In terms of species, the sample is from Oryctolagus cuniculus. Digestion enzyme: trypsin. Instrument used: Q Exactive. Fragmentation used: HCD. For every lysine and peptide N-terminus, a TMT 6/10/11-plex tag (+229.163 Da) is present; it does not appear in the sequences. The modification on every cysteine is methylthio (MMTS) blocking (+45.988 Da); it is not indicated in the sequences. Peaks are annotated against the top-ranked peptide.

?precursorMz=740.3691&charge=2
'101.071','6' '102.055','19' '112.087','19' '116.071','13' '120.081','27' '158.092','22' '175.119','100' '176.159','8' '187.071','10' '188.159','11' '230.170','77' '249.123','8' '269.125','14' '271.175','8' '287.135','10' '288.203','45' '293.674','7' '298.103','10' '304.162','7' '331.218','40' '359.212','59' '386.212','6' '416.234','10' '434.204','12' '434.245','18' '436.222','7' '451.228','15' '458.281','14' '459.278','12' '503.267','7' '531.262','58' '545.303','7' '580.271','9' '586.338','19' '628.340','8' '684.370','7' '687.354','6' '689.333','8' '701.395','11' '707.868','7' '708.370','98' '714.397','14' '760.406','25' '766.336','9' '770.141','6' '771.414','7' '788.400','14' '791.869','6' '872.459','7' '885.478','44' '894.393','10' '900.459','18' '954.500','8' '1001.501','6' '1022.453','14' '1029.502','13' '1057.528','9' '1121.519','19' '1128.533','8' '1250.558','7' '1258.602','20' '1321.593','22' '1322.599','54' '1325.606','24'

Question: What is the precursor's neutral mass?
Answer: That works out to 1478.724 Da: (m/z − 1.00728) × 2.

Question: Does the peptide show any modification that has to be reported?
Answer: No, there is none to report.

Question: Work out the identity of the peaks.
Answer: y1 +R 175.119 | y2 +E 304.162 | y3 +F 451.228 | y4 +E 580.271 | y6 +GE 766.336 | y7 +Q 894.393 | y8 +Q 1022.453 | y9 +V 1121.519 | b1 +E 359.212 | b2 +V 458.281 | b3 +Q 586.338 | b4 +Q 714.397 | b5 +G 771.414 | b6 +E 900.459 | b7 +E 1029.502 | y1-17 158.092 | y2-17 287.135 | y3-17 434.204 | a1 331.218 | a7 1001.501 | imm Q 101.071 | imm E 102.055 | imm R-17 112.087 | imm F 120.081 | whole tag 230.170

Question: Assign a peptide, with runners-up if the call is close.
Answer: EVQQGEEFER
Reliability: 99%
Could also be: none